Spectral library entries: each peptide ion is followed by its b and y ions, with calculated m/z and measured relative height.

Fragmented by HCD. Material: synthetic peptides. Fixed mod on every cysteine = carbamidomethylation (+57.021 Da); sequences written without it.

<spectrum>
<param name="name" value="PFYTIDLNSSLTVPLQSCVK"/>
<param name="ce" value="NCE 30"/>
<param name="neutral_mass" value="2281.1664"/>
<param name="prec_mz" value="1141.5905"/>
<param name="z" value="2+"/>
<mz_values>147.113 245.128 246.181 406.212 408.192 493.244 509.239 621.302 622.324 734.387 737.350 831.439 850.435 930.508 1031.555 1138.542 1144.639 1231.672 1318.703 1432.746 1660.857 1661.879</mz_values>
<intensity_values>3 27 1 7 18 20 19 10 7 2 18 100 4 9 10 1 4 4 6 4 2 6</intensity_values>
<assignment>"y1" "b2" "y2" "y3" "b3" "y4" "b4" "y5" "b5" "y6" "b6" "y7" "b7" "y8" "y9" "b10" "y10" "y11" "y12" "y13" "y15" "b15"</assignment>
</spectrum>

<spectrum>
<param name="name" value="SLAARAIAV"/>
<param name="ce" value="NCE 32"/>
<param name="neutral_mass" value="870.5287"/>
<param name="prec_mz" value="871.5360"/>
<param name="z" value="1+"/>
<mz_values>189.123 201.123 272.160 343.198 499.299 529.346 570.336 600.383 671.420 683.420 754.457</mz_values>
<intensity_values>5 21 55 34 100 11 31 12 9 29 48</intensity_values>
<assignment>"y2" "b2" "b3" "b4" "b5" "y5" "b6" "y6" "y7" "b7" "b8"</assignment>
</spectrum>

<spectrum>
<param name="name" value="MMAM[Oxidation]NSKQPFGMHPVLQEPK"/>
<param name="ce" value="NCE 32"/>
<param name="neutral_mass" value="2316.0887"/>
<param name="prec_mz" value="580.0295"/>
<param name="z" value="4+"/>
<mz_values>147.113 244.166 263.088 334.125 373.208 405.740 460.576 474.269 501.267 568.300 574.971 606.284 612.986 614.351 641.834 661.997 685.677 690.361 713.419 729.357 754.390 810.472 818.437 861.953 918.975 938.389 947.531 972.951 992.493 1135.593 1239.532 1379.714</mz_values>
<intensity_values>18 92 23 12 4 32 5 16 6 17 3 3 4 20 9 16 60 61 9 45 8 100 5 4 7 3 9 3 3 6 3 5</intensity_values>
<assignment>"y1" "y2" "b2" "b3" "y3" "y7 2+" "y12 3+" "y8 2+" "y4" "y10 2+" "y15 3+" "b16 3+" "y16 3+" "y5" "y11 2+" "y17 3+" "y18 3+" "y12 2+" "y6" "y19 3+" "y13 2+" "y7" "y14 2+" "y15 2+" "y16 2+" "b8" "y8" "b17 2+" "y17 2+" "y10" "b11" "y12"</assignment>
</spectrum>

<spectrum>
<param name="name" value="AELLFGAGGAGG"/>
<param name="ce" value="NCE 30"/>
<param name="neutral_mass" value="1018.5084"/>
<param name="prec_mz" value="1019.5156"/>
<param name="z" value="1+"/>
<mz_values>133.061 201.087 204.098 261.119 314.171 318.141 427.255 446.199 593.268 631.345 702.382 706.352 759.404 816.425 887.462</mz_values>
<intensity_values>4 29 5 7 100 18 32 36 51 14 13 7 5 17 7</intensity_values>
<assignment>"y2" "b2" "y3" "y4" "b3" "y5" "b4" "y7" "y8" "b6" "b7" "y9" "b8" "b9" "b10"</assignment>
</spectrum>

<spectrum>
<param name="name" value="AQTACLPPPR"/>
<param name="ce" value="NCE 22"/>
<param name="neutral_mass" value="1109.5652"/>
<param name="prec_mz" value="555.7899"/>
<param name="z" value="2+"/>
<mz_values>175.119 200.103 272.172 301.151 369.224 370.200 372.188 456.242 466.277 520.271 532.218 579.361 645.302 739.392 742.355 810.429 839.408 911.477</mz_values>
<intensity_values>1 35 2 12 15 2 7 11 100 4 5 16 26 28 5 22 2 58</intensity_values>
<assignment>"y1" "b2" "y2" "b3" "y3" "y6 2+" "b4" "y8 2+" "y4" "y9 2+" "b5" "y5" "b6" "y6" "b7" "y7" "b8" "y8"</assignment>
</spectrum>

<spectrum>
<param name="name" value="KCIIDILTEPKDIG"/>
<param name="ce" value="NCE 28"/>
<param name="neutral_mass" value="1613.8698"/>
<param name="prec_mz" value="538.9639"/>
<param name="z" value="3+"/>
<mz_values>189.123 265.153 289.133 315.668 372.210 380.198 402.217 428.752 432.245 436.740 479.276 493.282 515.301 529.298 630.328 656.371 658.341 713.884 743.412 759.388 770.426 856.496 872.472 957.544 1086.586</mz_values>
<intensity_values>3 6 2 2 4 7 4 4 4 3 9 1 7 100 47 3 13 52 96 56 12 20 6 3 3</intensity_values>
<assignment>"y2" "y5 2+" "b2" "b5 2+" "b6 2+" "y7 2+" "b3" "b7 2+" "y4" "y8 2+" "b8 2+" "y9 2+" "b4" "y5" "b5" "b11 2+" "y6" "b12 2+" "b6" "y7" "b13 2+" "b7" "y8" "b8" "b9"</assignment>
</spectrum>

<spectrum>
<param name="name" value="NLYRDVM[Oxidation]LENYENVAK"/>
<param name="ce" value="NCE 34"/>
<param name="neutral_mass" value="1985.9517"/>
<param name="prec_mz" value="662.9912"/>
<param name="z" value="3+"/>
<mz_values>147.113 218.150 228.134 317.218 331.666 362.187 381.201 391.198 431.261 454.718 560.304 662.326 714.335 723.367 761.394 798.888 837.410 880.420 908.429 966.453 1021.514 1079.537 1150.556</mz_values>
<intensity_values>75 72 47 21 9 8 15 11 55 23 57 64 13 64 72 6 100 38 89 42 21 30 13</intensity_values>
<assignment>"y1" "y2" "b2" "y3" "b5 2+" "y6 2+" "b6 2+" "b3" "y4" "b7 2+" "y5" "b5" "b11 2+" "y6" "b6" "y13 2+" "y7" "y14 2+" "b7" "y8" "b8" "y9" "b9"</assignment>
</spectrum>

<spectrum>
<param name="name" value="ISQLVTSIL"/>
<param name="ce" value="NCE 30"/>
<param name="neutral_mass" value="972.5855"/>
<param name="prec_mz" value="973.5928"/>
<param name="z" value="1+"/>
<mz_values>201.123 245.186 329.182 442.266 541.334 642.382 729.414 842.498</mz_values>
<intensity_values>10 5 100 61 27 9 7 3</intensity_values>
<assignment>"b2" "y2" "b3" "b4" "b5" "b6" "b7" "b8"</assignment>
</spectrum>